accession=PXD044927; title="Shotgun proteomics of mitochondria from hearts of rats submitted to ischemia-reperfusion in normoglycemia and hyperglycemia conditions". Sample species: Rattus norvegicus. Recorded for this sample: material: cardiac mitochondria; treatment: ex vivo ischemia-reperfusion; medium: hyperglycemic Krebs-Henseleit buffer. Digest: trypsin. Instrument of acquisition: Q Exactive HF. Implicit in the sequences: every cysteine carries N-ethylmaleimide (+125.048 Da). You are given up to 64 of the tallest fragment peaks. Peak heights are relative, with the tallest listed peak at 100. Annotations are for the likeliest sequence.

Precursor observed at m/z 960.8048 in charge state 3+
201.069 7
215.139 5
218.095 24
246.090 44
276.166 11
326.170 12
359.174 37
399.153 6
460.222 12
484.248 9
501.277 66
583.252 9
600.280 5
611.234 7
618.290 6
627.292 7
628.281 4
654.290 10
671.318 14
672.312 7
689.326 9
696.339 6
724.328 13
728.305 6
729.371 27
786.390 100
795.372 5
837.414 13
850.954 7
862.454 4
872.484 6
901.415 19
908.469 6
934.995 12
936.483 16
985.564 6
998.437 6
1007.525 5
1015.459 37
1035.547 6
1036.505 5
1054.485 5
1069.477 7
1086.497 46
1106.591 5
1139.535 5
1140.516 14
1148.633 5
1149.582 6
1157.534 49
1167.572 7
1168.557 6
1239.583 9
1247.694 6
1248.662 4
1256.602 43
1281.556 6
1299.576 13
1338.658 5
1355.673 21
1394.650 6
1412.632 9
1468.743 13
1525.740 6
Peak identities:
276.17 → y2
501.28 → y4
729.37 → y6
901.42 → y8
1015.46 → y9
1086.50 → y10
1157.53 → y11
1256.60 → y12
1355.67 → y13
1468.74 → y14
246.09 → b2
359.17 → b3
460.22 → b4
618.29 → b6
689.33 → b7
1299.58 → b12
1525.74 → b14
484.25 → y4-17
998.44 → y9-17
1069.48 → y10-17
1140.52 → y11-17
1239.58 → y12-17
600.28 → b6-18
671.32 → b7-18
1054.49 → b11-17
1281.56 → b12-18
1394.65 → b13-18
218.10 → a2
215.14 → int(IT)
326.17 → int(PLD)
724.33 → int(PLDGCI)
Proposed peptide: NMITGTAPLDGCILVVAANDGPMPQTR (99%)
Modifications: only the fixed ones
Bonds covered: 16 of 26
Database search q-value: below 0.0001
Observed mass: 2879.393 Da
Stretches of unproven order: N1-M2, G5-T6, P8-C12, D20-G21, P22-M23, P24-Q25, T26-R27